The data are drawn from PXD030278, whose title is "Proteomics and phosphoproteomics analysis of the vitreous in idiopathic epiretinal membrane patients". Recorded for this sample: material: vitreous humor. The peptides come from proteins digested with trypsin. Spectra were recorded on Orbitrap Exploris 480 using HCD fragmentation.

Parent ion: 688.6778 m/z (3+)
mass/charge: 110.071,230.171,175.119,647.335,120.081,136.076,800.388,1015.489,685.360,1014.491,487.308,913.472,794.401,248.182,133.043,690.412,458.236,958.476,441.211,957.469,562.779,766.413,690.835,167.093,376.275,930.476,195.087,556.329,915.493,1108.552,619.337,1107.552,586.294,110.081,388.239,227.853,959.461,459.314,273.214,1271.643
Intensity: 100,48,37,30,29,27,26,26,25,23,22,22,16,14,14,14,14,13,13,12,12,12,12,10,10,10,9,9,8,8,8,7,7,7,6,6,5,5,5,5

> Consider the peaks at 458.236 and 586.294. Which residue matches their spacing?
The observed gap, 128.058, agrees with the residue mass of glutamine (Q), 128.059.

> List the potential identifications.
1. [+229.1629]-GTVC[+57.0215]FYGHLDVQPADR - 99%

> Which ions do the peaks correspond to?
imm. H at 110.07, imm. F at 120.08, imm. C(cam) at 133.04, imm. Y at 136.08, int. GH-CO at 167.09, y1+ at 175.12, int. GH at 195.09, tag ion at 230.17, b2+ at 388.24, y4-NH3+ at 441.21, y4+ at 458.24, a3+ at 459.31, b3+ at 487.31, y5+ at 586.29, b4+ at 647.34, y6+ at 685.36, a5+ at 766.41, b5+ at 794.40, y7+ at 800.39, y8+ at 913.47, b6+ at 957.47, b6+ 13C at 958.48, b7+ at 1014.49, b7+ 13C at 1015.49, y10+ at 1107.55, y10+ 13C at 1108.55